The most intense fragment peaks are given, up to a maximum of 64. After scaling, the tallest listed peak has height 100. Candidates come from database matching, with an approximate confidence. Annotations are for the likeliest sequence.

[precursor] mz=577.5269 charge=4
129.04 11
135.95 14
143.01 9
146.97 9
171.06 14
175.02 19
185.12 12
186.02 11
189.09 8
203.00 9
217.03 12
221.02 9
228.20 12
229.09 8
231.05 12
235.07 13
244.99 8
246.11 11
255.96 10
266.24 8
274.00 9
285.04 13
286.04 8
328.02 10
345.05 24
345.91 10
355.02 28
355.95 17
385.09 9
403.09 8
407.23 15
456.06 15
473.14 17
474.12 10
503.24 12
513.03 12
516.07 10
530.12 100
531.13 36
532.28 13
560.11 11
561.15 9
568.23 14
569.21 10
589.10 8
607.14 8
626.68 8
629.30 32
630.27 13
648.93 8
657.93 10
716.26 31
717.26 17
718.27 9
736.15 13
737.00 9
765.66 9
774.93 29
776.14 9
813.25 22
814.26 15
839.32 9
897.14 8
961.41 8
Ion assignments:
| m/z | ion |
|---|---|
| 175.02 | y1 |
| 246.11 | y2 |
| 345.05 | y3 |
| 473.14 | y4 |
| 530.12 | y5 |
| 629.30 | y6 |
| 716.26 | y7 |
| 813.25 | y8 |
| 407.23 | y8 2+ |
| 657.93 | y12 2+ |
| 774.93 | y14 2+ |
| 171.06 | b2 |
| 516.07 | b5 |
| 143.01 | a2 |
| 456.06 | y4-NH3 or b13 3+ |
| 531.13 | y5 isotope |
| 630.27 | y6 isotope |
| 717.26 | y7 isotope |
| 814.26 | y8 isotope |
Best hit: IGN(deam)TEDGAPHKEDEPSVGQVAR
Estimated probability: 55%
Not ruled out: IGNTEDGAPHKEDEPSVGQ(deam)VAR - 15%
Positional isomers that this scan does not fully resolve.

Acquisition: Biological source: Homo sapiens. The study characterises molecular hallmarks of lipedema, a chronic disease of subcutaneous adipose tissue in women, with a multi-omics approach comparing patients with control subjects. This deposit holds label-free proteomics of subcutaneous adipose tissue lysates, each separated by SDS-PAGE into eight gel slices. Adipose tissue lysate (80 µg) separated on 10% SDS-PAGE, lane cut into eight slices, in-gel trypsin digestion, C18 ZipTip desalting; label-free LC-MS/MS on Orbitrap Fusion Lumos. Experimental condition: run type: fraction series; material: subcutaneous adipose tissue; fraction: gel slice 1. Digestion enzyme: trypsin. Instrument used: Orbitrap Fusion Lumos. Expect fragment mass errors of up to 0.5 m/z.